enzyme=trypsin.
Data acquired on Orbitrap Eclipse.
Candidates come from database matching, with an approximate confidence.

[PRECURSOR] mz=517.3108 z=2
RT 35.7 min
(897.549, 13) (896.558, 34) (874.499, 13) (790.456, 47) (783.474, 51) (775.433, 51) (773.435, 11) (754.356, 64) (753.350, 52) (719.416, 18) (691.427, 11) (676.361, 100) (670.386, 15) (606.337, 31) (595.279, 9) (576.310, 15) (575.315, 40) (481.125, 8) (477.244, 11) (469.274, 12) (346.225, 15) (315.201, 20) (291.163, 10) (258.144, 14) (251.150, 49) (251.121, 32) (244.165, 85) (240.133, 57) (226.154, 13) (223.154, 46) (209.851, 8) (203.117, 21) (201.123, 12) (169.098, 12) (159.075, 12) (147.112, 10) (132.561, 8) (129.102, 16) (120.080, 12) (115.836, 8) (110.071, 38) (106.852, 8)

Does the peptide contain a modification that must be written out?
No, there is none to report.

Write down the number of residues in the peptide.
Its length is 9 residues.

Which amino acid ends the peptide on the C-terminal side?
The residue is lysine (K).

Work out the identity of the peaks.
y1 +K (147.112) | y2 +P (244.165) | y3 +A (315.201) | y6 +NQI (670.386) | y7 +L (783.474) | y8 +L (896.558) | b2 +HL (251.150) | b5 +LNQ (606.337) | b6 +I (719.416) | b7 +A (790.456) | y1-H2O (129.102) | y2-H2O (226.154) | b3-H2O (346.225) | b7-NH3 (773.435) | a2 (223.154) | a6 (691.427) | int(AP) (169.098) | int(LLNQ) (469.274) | Imm-H (110.071)

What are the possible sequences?
1. HLLNQIAPK (secure, 99%)

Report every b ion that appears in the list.
b2, b5, b6 and b7.

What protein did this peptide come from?
Plastin-1 (PLS1, Q14651), residues 303 to 311; it is shared, with other genes numbering 1.

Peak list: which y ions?
y1, y2, y3, y6, y7 and y8.